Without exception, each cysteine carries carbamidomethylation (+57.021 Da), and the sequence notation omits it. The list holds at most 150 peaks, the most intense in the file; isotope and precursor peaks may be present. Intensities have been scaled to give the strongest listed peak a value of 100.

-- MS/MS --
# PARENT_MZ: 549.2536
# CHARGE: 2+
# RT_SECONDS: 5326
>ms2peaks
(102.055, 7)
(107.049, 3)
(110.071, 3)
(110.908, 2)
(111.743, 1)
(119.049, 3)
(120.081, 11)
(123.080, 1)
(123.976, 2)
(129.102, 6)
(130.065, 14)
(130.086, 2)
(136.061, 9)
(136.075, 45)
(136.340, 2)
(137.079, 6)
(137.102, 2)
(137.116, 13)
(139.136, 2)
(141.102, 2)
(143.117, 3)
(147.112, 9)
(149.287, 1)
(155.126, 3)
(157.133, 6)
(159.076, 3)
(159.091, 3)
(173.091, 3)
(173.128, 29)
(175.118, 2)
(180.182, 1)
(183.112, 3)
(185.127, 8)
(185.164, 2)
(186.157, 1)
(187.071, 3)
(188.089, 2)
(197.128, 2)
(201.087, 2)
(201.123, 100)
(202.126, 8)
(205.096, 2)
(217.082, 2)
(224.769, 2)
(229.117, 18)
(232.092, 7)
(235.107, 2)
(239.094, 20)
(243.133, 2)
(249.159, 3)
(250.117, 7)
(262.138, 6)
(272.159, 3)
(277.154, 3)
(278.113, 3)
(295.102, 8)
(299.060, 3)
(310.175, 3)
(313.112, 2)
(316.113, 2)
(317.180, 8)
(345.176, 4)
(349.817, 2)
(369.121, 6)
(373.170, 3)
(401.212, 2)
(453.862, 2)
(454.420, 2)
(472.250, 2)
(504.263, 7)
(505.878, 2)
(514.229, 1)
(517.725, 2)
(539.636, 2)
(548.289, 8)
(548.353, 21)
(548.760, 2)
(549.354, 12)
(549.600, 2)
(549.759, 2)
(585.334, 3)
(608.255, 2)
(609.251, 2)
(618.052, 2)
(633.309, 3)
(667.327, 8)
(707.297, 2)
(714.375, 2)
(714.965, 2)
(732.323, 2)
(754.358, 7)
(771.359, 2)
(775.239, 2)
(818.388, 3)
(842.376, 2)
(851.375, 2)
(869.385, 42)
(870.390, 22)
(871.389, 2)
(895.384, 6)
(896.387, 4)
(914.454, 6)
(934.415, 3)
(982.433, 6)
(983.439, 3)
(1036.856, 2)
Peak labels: immonium E (102.055) | y1-H2O+ (129.102) | y1-NH3+ (130.086) | immonium Y (136.075) | immonium Y iso1 (137.079) | y1+ (147.112) | a2+ (201.123) | a2+ iso1 (202.126) | b2+ (229.117) | int. LE (243.133) | int. YL-CO (249.159) | y2+ (262.138) | int. YL (277.154) | y3-H2O+ (373.170) | y4+ (504.263) | y5+ (667.327) | y6+ (754.358) | y7-H2O+ (851.375) | y7+ (869.385) | y7+ iso1 (870.390) | y7+ iso2 (871.389)
Possible peptides:
* DLN(deam)SYLEDK [confident, 99%]
Theoretical neutral mass: 1096.4924 Da
Share of listed intensity explained: 47%
Bond coverage: 6 of 8
Neutral mass: 1096.493 Da
Order taken from the database: D1-L2, L6-E7

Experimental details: Species sampled: Homo sapiens. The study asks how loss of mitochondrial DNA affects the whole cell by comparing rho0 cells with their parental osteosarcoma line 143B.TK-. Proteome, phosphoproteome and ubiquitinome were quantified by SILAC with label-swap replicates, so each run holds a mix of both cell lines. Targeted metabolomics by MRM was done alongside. Conditions of this sample: material: cells; strain: 143B.TK- and its rho0 derivative (mixed); method: SILAC labelling, Q Exactive; silac mix: rho0 cells versus parental 143B.TK- cells; fraction: pH 3. Digestion protease: trypsin. Fragmentation was carried out by HCD.